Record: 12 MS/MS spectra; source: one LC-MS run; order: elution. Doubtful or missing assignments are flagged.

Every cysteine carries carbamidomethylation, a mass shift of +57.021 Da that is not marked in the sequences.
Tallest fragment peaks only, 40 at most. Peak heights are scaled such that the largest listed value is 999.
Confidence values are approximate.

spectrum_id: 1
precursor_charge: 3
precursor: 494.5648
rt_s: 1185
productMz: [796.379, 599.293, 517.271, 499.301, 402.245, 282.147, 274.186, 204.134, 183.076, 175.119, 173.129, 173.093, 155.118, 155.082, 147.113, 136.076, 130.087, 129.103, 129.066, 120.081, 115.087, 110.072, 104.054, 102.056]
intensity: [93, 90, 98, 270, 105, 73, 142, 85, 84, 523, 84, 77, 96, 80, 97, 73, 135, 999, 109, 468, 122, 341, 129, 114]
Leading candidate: unassigned
Measured neutral mass: 1480.673 Da

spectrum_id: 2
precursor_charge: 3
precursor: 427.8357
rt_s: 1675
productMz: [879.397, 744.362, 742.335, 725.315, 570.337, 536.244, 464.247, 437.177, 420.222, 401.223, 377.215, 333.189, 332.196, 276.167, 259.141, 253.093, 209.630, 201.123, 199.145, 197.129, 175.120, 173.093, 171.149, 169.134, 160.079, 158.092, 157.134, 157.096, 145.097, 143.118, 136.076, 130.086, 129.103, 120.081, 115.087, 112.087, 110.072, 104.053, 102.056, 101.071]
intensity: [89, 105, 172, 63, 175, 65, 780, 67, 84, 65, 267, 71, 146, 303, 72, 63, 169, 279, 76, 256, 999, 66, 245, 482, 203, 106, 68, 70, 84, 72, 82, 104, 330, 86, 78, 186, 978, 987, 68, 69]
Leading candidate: none found
Measured neutral mass: 1280.485 Da

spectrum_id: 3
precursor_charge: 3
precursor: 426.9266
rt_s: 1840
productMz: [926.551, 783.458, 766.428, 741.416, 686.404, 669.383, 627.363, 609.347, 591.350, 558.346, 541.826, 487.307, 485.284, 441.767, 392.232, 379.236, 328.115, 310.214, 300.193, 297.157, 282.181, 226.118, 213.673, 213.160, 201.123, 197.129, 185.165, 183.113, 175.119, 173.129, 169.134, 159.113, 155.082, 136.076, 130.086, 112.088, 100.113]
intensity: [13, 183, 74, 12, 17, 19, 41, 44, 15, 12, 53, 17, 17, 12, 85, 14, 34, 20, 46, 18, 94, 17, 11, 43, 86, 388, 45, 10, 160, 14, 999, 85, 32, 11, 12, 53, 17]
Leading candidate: PVLSVPGAAVGRR - probable, 90%
Mass error: +0.9 ppm
Measured neutral mass: 1277.758 Da
Explained peaks:
- 175.119: y1
- 487.307: y4
- 558.346: y5
- 686.404: y7
- 783.458: y8
- 392.232: y8 2+
- 441.767: y9 2+
- 485.284: y10 2+
- 541.826: y11 2+
- 197.129: b2
- 310.214: b3
- 669.383: y7-NH3
- 766.428: y8-NH3
- 379.236: b4-H2O
- 169.134: a2
- 155.082: internal PG
- 173.129: internal LS-CO
- 183.113: internal LS-H2O
- 185.165: internal VL-CO
- 201.123: internal LS
- 213.160: internal VL
- 226.118: internal PGA
- 282.181: internal VLS-H2O
- 297.157: internal PGAA
- 300.193: internal VLS
- 112.088: imm R-NH3

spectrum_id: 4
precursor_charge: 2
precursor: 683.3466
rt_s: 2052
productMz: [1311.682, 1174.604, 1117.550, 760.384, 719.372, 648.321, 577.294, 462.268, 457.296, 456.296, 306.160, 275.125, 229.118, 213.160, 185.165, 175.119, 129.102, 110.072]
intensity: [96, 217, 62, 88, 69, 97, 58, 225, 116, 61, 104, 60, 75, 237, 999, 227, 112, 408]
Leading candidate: unassigned
Measured neutral mass: 1364.679 Da

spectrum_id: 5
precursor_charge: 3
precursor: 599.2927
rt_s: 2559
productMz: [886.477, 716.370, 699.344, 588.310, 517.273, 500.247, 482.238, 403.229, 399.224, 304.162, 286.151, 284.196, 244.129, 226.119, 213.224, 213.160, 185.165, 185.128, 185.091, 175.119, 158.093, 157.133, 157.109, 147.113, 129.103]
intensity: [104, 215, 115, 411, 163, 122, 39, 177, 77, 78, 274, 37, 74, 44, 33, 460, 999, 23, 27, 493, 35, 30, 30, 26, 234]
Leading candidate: not identified
Measured neutral mass: 1794.856 Da

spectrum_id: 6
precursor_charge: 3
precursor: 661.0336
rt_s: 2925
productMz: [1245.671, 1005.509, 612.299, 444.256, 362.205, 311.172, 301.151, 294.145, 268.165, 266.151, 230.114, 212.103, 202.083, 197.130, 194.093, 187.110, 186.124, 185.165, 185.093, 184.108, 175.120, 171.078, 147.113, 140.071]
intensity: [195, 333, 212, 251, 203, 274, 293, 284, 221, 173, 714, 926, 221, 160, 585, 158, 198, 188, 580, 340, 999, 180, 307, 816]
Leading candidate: none found
Measured neutral mass: 1980.079 Da

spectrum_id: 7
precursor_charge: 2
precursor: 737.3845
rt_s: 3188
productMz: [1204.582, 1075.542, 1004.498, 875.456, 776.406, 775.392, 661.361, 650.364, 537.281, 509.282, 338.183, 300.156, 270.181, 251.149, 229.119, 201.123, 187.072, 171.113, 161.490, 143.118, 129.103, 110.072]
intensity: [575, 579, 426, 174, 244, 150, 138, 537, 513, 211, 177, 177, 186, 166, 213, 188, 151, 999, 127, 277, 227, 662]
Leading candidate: none found
Measured neutral mass: 1472.754 Da

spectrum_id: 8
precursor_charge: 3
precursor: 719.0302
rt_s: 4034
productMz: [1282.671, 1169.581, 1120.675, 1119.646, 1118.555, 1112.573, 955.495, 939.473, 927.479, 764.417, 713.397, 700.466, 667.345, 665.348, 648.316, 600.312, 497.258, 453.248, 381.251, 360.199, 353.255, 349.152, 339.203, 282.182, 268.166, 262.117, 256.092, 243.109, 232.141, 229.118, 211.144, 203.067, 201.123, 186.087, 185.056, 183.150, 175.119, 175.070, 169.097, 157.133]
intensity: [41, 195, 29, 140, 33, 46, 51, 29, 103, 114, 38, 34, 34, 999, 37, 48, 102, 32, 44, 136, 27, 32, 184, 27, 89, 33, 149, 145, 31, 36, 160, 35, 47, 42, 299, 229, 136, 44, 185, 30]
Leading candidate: not identified
Measured neutral mass: 2154.069 Da

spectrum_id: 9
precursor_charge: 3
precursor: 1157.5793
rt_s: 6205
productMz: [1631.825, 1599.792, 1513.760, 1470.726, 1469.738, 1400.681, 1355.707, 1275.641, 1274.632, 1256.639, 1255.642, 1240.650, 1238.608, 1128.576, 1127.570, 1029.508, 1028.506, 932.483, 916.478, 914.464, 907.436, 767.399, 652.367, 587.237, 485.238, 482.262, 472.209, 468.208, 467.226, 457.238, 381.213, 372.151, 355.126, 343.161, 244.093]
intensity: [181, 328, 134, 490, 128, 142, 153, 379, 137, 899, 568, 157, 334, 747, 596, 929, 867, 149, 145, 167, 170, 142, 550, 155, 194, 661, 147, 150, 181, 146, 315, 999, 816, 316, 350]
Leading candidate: unknown
Measured neutral mass: 3469.716 Da
A peptide near this m/z would explain some peaks: QDQLPSTHPIVAEINDLEDVQVNFDGITYAK (3+, m/z 1157.24): b2 244.093, b3 372.151, y3 381.213, y4 482.262, b4 485.238, y6 652.367, y7 767.399, y8 914.464, y9 1028.506, y10 1127.570

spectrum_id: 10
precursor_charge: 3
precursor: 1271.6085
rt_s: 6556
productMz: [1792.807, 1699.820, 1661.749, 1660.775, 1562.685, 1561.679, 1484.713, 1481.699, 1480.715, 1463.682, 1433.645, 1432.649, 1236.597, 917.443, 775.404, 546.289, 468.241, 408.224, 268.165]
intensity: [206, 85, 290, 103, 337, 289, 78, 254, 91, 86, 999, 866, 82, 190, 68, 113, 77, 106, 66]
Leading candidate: unidentified
Measured neutral mass: 3811.804 Da

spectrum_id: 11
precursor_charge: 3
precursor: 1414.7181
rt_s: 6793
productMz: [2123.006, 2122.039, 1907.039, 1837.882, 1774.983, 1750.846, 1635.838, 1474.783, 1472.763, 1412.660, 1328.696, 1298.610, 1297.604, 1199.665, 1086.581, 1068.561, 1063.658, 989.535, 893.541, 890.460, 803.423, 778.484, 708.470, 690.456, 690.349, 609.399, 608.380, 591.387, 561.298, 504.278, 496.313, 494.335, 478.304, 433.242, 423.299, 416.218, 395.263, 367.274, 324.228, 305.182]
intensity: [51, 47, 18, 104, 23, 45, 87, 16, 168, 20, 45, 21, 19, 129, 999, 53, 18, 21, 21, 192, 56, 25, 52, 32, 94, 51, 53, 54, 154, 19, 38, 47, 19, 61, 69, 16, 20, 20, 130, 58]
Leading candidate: none found
Measured neutral mass: 4241.132 Da

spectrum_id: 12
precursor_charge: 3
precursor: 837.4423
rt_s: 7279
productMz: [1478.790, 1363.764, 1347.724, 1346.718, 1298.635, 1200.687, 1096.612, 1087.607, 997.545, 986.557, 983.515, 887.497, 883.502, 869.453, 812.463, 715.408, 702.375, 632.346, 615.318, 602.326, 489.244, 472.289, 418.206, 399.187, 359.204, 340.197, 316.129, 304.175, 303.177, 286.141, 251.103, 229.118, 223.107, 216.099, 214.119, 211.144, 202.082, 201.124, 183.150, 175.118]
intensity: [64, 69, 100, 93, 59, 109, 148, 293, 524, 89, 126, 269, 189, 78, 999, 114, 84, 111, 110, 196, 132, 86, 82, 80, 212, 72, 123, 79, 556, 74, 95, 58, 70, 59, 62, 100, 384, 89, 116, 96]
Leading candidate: unassigned
Measured neutral mass: 2509.305 Da

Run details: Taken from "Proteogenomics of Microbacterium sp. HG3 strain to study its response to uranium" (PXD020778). Sample: Microbacterium sp. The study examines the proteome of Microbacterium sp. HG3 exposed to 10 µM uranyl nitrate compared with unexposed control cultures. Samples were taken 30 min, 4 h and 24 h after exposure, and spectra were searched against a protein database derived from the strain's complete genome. The sample: strain: HG3. Proteolysis was carried out with trypsin. The spectra were recorded on Q Exactive HF.